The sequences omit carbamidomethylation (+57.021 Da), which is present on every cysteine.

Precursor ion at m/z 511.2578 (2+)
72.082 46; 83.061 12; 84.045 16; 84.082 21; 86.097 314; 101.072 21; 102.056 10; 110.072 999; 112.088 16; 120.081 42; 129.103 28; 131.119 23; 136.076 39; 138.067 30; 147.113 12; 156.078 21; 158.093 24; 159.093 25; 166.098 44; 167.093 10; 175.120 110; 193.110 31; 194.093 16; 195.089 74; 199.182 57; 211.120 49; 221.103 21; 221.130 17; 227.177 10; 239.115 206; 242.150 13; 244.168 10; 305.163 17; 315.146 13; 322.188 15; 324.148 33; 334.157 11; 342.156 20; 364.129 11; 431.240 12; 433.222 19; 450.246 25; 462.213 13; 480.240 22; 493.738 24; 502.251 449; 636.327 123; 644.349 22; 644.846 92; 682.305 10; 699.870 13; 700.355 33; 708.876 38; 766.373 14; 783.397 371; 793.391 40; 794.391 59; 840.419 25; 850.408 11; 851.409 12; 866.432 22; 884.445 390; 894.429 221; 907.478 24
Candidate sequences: {"HTFWQFR": "confident"}
Molecular formula: C50H64N14O10
Calculated mass: 1020.4930 Da
Error: +7.9 ppm
Bonds covered: 6 of 6
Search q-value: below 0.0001
Source protein: Xyloside xylosyltransferase 1 (XXYLT1, Q8NBI6)
Neutral mass: 1020.501 Da
Residues the ladder does not order: none
Peak assignments:
110.072: Imm-H
502.251: precursor-H2O²⁺
884.445: y6
783.397: y5
239.115: b2
636.327: y4
175.120: y1
211.120: a2
120.081: Imm-F
159.093: Imm-W
450.246: y3
158.093: y1-NH3
866.432: y6-H2O
101.072: Imm-Q
221.103: b2-H2O
433.222: y3-NH3
305.163: y2-NH3
112.088: Imm-R-NH3
84.045: Imm-Q-NH3
322.188: y2
766.373: y5-NH3
462.213: int(FWQ)
315.146: int(WQ)
334.157: int(FW)
682.305: b5-H2O

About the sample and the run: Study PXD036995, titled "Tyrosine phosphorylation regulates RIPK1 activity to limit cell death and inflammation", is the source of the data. Organism: Homo sapiens. Sample details: strain: HEK293T; material: cells; genotype: overexpression of Flag-tagged human RIPK1; treatment: anti-Flag pull-down of Flag-RIPK1; extract: anti-Flag immunoprecipitate, in-gel tryptic digest. Protease: trypsin. The instrument in this experiment was Orbitrap Fusion; ions were fragmented by HCD.